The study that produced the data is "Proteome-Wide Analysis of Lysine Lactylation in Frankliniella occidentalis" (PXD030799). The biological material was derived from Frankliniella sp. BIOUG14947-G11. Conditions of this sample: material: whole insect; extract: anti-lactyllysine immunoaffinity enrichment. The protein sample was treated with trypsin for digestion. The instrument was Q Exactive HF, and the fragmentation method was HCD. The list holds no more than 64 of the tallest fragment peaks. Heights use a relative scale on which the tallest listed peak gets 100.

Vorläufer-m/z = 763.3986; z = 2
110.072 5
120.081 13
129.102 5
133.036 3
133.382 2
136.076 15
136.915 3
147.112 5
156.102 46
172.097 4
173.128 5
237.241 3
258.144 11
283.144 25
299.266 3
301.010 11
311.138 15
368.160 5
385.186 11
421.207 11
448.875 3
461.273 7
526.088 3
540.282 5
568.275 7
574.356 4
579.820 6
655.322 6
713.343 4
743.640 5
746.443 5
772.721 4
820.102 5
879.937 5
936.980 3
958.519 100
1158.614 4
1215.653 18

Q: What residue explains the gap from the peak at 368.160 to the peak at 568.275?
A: The gap amounts to 200.115; the matching residue is lysine (K) with lactylation at residue mass 200.116.

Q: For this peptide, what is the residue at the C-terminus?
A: Lysine, i.e. K.

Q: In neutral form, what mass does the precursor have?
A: Taking the proton mass 1.00728 off the m/z and then multiplying by 2 gives 1524.783 Da.

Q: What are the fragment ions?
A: [(147.11, "y1+"), (461.27, "y4+"), (574.36, "y5+"), (746.44, "y7+"), (958.52, "y9+"), (579.82, "y10++"), (1215.65, "y11+"), (311.14, "b2+"), (368.16, "b3+"), (568.28, "b4+"), (129.10, "y1-H2O+"), (283.14, "a2+"), (540.28, "a4+"), (258.14, "GK(+72.02) internal"), (421.21, "YGK(+72.02) internal"), (120.08, "F immonium"), (136.08, "Y immonium")]

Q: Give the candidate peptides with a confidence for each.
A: FYGK(+72.02)PDTALSQVK
Certainty: 0.90
Other possibilities: none close

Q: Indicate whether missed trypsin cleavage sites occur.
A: The peptide contains none.

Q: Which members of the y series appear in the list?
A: y1, y4, y5, y7, y9, y10 and y11.

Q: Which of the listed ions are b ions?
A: b2, b3 and b4.